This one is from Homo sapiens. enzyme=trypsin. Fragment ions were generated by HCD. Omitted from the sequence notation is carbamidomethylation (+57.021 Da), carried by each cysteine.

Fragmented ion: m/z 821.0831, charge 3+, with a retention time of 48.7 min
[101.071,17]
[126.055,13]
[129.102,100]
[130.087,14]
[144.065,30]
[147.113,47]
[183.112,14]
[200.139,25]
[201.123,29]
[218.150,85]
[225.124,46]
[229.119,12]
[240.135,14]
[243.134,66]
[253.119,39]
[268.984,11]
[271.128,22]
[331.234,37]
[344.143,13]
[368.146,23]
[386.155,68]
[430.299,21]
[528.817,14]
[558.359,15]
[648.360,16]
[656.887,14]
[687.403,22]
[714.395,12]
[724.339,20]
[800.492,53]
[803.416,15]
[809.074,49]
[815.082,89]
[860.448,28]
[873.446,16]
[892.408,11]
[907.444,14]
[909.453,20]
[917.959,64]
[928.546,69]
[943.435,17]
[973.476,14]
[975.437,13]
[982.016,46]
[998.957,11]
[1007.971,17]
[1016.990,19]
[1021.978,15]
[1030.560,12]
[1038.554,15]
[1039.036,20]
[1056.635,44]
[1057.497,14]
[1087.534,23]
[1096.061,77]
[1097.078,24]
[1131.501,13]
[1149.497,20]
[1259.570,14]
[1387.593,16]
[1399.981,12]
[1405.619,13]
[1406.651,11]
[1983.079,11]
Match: [+42.0106]-EVDLKDYEDQQKQLEQVIAK, 0.99
Modifications: acetylation on the N-terminus; Theoretical neutral mass: 2460.2384 Da; Explained intensity: 78%; Cleavages seen: 16 of 19; From protein: Fibrinogen alpha chain (FGA, P02671); Residues: 191-210; Stretches of unproven order: E1-V2, Y7-E8
Annotation: y1 147.113, y2 218.150, y3 331.234, y4 430.299, y5 558.359, y6 687.403, y7 800.492, y8 928.546, y9 1056.635, y9²⁺ 528.817, y11²⁺ 656.887, y12²⁺ 714.395, y14²⁺ 860.448, y15²⁺ 917.959, y16²⁺ 982.016, y17²⁺ 1038.554, y18²⁺ 1096.061, b2 271.128, b3 386.155, b9 1149.497, b11 1405.619, y1-H2O 129.102, y1-NH3 130.087, y2-H2O 200.139, y2-NH3 201.123, y11-NH3²⁺ 648.360, y15-NH3²⁺ 909.453, y18-NH3²⁺ 1087.534, b2-H2O 253.119, b3-H2O 368.146, b6-H2O 724.339, b9-H2O 1131.501, b11-H2O 1387.593, b15-H2O²⁺ 943.435, b16-NH3²⁺ 1007.971, b17-NH3²⁺ 1057.497, a1 144.065, a2 243.134, prec-H2O³⁺ 815.082, internal-DL 229.119, Q immonium 101.071